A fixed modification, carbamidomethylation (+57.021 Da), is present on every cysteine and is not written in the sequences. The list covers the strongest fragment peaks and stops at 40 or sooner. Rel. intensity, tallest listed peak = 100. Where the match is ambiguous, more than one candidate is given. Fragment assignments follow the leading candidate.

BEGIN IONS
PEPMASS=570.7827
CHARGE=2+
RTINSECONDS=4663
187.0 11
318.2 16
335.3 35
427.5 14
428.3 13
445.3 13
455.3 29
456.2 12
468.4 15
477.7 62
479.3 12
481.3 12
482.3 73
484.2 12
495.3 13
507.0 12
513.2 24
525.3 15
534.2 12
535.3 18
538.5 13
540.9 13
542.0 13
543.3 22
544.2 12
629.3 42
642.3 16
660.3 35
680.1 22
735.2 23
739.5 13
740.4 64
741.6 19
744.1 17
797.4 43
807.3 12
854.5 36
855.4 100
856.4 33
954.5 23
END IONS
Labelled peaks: 318.2 is y2 +YK[+8.0142], 455.3 is y3 +H, 740.4 is y5 +WV, 855.4 is y6 +D, 954.5 is y7 +V, 477.7 is y7^2, 513.2 is y8^2 +A, 187.0 is b2 +DA, 456.2 is y3+i, 741.6 is y5+i, 856.4 is y6+i
Match: DAVDWVHYK[+8.0142]
Probability: 0.99
Close rivals: none close
Modified residues: a heavy SILAC label on K9
Molecular formula: C47[13C]6H73N11[15N]2O15
Monoisotopic mass: 1139.5491 Da
Precursor error: +1.5 ppm
Share of listed intensity explained: 40%
Protein's organism: Homo sapiens
Observed mass: 1139.551 Da
Residues whose order the peaks leave open: W5-V6, Y8-K9

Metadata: organism=Homo sapiens. Conditions of this sample: strain: RPE-1; material: cell lysate; extract: GFP nanotrap immunoprecipitation; silac channels: GFP (light), GFP-SNX3 (medium), GFP-SNX12 (heavy). The protease here was trypsin. Tandem mass spectra were obtained on LTQ Orbitrap Velos by means of CID fragmentation. Fragment m/z values are accurate only to about 0.5.